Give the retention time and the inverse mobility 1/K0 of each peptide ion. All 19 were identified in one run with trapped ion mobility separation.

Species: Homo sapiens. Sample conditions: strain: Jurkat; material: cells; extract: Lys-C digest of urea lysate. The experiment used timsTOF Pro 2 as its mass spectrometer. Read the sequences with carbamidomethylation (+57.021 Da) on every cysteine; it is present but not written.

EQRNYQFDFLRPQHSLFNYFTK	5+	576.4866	40.4	0.852
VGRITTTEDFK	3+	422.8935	21.7	0.735
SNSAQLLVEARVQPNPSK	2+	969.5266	28.0	1.170
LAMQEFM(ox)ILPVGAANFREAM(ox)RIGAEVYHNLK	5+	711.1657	46.6	0.905
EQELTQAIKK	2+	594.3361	19.7	0.902
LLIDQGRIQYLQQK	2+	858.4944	32.0	1.093
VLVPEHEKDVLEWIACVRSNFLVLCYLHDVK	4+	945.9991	51.5	1.097
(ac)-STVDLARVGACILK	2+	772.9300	41.7	1.099
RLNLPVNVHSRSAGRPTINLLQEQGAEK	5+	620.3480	29.0	0.915
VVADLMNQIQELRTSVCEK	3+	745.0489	41.8	0.949
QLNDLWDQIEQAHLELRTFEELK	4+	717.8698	47.7	0.927
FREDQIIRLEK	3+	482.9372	27.3	0.755
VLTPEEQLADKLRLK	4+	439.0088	34.0	0.725
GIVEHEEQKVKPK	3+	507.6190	16.3	0.760
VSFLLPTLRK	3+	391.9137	35.7	0.715
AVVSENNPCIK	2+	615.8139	21.0	0.886
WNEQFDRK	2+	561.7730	20.6	0.848
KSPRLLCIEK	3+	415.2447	21.7	0.724
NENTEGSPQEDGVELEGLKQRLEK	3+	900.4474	30.7	0.982